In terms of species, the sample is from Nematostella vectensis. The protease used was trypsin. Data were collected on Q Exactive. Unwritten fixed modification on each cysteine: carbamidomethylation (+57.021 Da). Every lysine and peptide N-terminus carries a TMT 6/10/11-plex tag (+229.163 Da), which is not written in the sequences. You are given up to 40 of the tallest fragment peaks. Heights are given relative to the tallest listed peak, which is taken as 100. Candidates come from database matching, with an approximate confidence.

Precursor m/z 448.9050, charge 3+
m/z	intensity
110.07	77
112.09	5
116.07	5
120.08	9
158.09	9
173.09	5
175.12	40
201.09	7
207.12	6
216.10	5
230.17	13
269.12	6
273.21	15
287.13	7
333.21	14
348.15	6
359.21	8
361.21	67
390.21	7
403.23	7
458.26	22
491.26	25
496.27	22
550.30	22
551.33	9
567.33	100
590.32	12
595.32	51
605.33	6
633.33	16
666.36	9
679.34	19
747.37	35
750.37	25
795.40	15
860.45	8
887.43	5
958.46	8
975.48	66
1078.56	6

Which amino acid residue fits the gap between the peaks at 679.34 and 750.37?
A residue mass of 71.04, that of alanine (A), matches the observed gap of 71.03.

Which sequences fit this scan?
MPHAEFVER
Confidence in the match: very likely

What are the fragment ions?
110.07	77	imm. H
112.09	5	imm. R-NH3
116.07	5	n/a
120.08	9	imm. F
158.09	9	y1-NH3
173.09	5	internal-AE-CO
175.12	40	y1
201.09	7	internal-AE
207.12	6	n/a
216.10	5	n/a
230.17	13	intact tag
269.12	6	n/a
273.21	15	n/a
287.13	7	y2-NH3
333.21	14	a1
348.15	6	internal-AEF
359.21	8	n/a
361.21	67	b1
390.21	7	n/a
403.23	7	y3
458.26	22	b2
491.26	25	n/a
496.27	22	n/a
550.30	22	y4
551.33	9	n/a
567.33	100	a3
590.32	12	n/a
595.32	51	b3
605.33	6	n/a
633.33	16	n/a
666.36	9	b4
679.34	19	y5
747.37	35	n/a
750.37	25	y6
795.40	15	b5
860.45	8	n/a
887.43	5	y7
958.46	8	n/a
975.48	66	n/a
1078.56	6	n/a